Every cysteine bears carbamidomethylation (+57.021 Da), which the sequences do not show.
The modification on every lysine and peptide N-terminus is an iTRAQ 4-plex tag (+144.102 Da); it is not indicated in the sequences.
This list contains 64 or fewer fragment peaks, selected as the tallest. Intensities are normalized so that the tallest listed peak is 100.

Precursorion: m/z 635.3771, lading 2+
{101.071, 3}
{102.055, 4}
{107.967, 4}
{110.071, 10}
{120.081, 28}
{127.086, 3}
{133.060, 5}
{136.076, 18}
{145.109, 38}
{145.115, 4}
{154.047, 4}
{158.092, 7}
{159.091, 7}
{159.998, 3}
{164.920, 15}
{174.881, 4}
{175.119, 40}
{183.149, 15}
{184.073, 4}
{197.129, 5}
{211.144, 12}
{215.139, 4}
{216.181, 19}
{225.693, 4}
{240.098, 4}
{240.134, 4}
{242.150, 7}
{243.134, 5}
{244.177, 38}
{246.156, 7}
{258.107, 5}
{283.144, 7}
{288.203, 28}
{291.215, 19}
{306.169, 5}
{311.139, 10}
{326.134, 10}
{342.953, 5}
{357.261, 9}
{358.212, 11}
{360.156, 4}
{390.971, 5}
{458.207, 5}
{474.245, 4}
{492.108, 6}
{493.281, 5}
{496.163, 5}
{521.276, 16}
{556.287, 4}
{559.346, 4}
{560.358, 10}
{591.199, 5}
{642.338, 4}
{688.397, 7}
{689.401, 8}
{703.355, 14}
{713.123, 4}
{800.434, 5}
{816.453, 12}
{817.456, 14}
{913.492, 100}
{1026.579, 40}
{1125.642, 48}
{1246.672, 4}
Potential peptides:
* VLPIFYFAR (prob. 0.99)
Molecular formula: C62[13C]3H96N13[15N]O12 | Calculated mass: 1268.7403 Da | Mass error: -0.5 ppm | Explained intensity: 57% | Bond coverage: 6 of 8 | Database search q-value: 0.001 | Source protein: Ubiquitin carboxyl-terminal hydrolase 19 (Usp19, Q3UJD6) | Residues: 724-732 | Species: Mus musculus | Residues the ladder does not order: P3-I4, Y6-F7
Fragment assignments: 175.119 is y1; 246.156 is y2; 556.287 is y4; 703.355 is y5; 913.492 is y7; 1026.579 is y8; 244.177 is b1; 357.261 is b2; 158.092 is y1-NH3; 216.181 is a1; 183.149 is int LP-CO; 211.144 is int LP; 283.144 is int FY-CO; 311.139 is int FY; 358.212 is int PIF; 458.207 is int FYF; 521.276 is int PIFY; 120.081 is imm F; 136.076 is imm Y; 145.109 is cleaved tag

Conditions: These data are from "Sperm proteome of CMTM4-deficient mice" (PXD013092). The sample was obtained from Mus musculus. Sample conditions: material: sperm; itraq mix: Cmtm4 knockout and wild type. The proteins had been digested by trypsin. Mass spectrometer: Q Exactive.